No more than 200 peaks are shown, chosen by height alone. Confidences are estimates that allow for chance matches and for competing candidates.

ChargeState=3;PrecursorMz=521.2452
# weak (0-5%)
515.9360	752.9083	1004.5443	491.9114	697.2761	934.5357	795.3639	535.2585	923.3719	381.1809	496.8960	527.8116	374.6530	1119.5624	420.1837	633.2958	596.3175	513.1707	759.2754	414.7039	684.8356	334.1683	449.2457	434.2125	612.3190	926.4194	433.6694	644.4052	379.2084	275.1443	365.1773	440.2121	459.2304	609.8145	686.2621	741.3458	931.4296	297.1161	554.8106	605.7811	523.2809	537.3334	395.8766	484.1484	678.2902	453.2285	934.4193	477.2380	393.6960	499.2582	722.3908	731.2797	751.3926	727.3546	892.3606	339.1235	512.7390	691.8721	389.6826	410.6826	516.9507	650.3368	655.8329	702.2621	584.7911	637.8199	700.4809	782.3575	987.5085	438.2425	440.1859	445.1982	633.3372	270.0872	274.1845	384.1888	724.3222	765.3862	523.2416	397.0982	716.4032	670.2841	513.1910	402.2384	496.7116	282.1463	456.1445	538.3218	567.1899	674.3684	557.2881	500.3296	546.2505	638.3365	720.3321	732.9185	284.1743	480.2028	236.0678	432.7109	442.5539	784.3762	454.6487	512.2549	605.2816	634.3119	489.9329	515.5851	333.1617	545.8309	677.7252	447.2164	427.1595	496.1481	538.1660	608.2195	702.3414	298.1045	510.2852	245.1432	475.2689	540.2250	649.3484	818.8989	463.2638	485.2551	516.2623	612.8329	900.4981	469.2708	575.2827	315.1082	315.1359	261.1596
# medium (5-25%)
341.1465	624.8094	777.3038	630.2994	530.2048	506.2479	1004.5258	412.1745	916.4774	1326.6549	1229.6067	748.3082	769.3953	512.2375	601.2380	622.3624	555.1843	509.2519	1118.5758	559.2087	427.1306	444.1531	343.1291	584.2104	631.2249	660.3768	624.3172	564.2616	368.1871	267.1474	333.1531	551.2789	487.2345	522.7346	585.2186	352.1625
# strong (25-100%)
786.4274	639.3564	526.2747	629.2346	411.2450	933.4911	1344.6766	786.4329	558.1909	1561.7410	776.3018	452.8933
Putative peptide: [+57.0215]-C[+57.0215]PENAFFLDHVR (prob. 0.90)
Molecular formula: C69H100N20O20S; Mass error: -0.4 ppm; Backbone bonds with an ion: 10 of 11; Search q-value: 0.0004; Protein: Unconventional myosin-Ic (Myo1c, Q9WTI7); Observed mass: 1560.714 Da
Fragment ions: 274.1845 -> y2 | 411.2450 -> y3 | 526.2747 -> y4 | 639.3564 -> y5 | 786.4274 -> y6 | 933.4911 -> y7 | 1004.5258 -> y8 | 1118.5758 -> y9 | 624.3172 -> y10(2+) | 1344.6766 -> y11 | 315.1082 -> b2 | 444.1531 -> b3 | 558.1909 -> b4 | 629.2346 -> b5 | 776.3018 -> b6 | 923.3719 -> b7 | 509.2519 -> y4-NH3 | 769.3953 -> y6-NH3 | 916.4774 -> y7-NH3 | 987.5085 -> y8-NH3 | 551.2789 -> y9-NH3(2+) | 1229.6067 -> y10-H2O | 1326.6549 -> y11-H2O | 759.2754 -> b6-NH3 | 530.2048 -> a4 | 601.2380 -> a5 | 748.3082 -> a6 | 261.1596 -> internal-FL | 333.1531 -> internal-NAF | 341.1465 -> internal-PEN | 352.1625 -> internal-DHV | 777.3038 -> b6 isotope

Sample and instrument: The sample was prepared from Mus musculus. Experimental condition: material: bone marrow myeloma cells; treatment: immunoprecipitation with anti-YBX1 antibody; extract: YBX1 immunoprecipitate, in-gel trypsin digest. The protease here was trypsin. Setup: Q Exactive HF, CID.